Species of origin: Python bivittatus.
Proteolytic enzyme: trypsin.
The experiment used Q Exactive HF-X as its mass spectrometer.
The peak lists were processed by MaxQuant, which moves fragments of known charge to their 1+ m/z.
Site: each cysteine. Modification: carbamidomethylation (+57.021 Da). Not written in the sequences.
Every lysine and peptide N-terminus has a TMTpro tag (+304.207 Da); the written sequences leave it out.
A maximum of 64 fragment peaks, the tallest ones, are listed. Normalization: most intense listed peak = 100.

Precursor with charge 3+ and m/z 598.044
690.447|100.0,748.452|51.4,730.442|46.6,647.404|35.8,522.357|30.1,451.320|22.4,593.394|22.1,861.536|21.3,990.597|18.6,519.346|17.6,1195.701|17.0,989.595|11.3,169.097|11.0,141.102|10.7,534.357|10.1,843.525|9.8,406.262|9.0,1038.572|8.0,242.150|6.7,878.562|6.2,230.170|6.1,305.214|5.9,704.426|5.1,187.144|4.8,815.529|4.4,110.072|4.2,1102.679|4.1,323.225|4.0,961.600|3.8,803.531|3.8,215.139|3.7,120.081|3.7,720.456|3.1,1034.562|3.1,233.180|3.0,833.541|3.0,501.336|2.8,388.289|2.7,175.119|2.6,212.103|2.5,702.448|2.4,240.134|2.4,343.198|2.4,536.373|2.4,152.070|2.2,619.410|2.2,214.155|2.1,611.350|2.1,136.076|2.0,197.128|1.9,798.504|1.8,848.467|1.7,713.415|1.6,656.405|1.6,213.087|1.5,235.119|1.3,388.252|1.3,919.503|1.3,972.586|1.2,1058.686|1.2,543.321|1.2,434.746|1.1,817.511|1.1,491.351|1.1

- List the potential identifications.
  TLQTLQIPAAK
Confidence: almost certain, 99%

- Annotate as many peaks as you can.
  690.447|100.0 y4,748.452|51.4 b4,730.442|46.6 b4-H2O,647.404|35.8 b3,522.357|30.1 y2,451.320|22.4 y1,593.394|22.1 y3,861.536|21.3 b5,990.597|18.6 n/a,519.346|17.6 b2,1195.701|17.0 n/a,989.595|11.3 b6,169.097|11.0 int. PA,141.102|10.7 int. PA-CO,534.357|10.1 n/a,843.525|9.8 b5-H2O,406.262|9.0 b1,1038.572|8.0 n/a,242.150|6.7 int. LQ,878.562|6.2 n/a,230.170|6.1 n/a,305.214|5.9 whole tag,704.426|5.1 n/a,187.144|4.8 int. TL-CO,815.529|4.4 n/a,110.072|4.2 n/a,1102.679|4.1 b7,323.225|4.0 n/a,961.600|3.8 a6,803.531|3.8 y5,215.139|3.7 int. TL,120.081|3.7 n/a,720.456|3.1 a4,1034.562|3.1 n/a,233.180|3.0 n/a,833.541|3.0 a5,501.336|2.8 b2-H2O,388.289|2.7 n/a,175.119|2.6 n/a,212.103|2.5 n/a,702.448|2.4 n/a,240.134|2.4 int. PAA,343.198|2.4 int. LQT,536.373|2.4 n/a,152.070|2.2 n/a,619.410|2.2 a3,214.155|2.1 int. LQ-CO,611.350|2.1 n/a,136.076|2.0 n/a,197.128|1.9 int. TL-H2O,798.504|1.8 n/a,848.467|1.7 n/a,713.415|1.6 n/a,656.405|1.6 n/a,213.087|1.5 n/a,235.119|1.3 n/a,388.252|1.3 n/a,919.503|1.3 n/a,972.586|1.2 n/a,1058.686|1.2 n/a,543.321|1.2 n/a,434.746|1.1 n/a,817.511|1.1 n/a,491.351|1.1 a2

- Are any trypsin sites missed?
  It has none.

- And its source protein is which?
  Ras GTPase-activating-like protein IQGAP1 isoform X1 (IQGAP1, A0A9F2WI77), residues 506 to 516.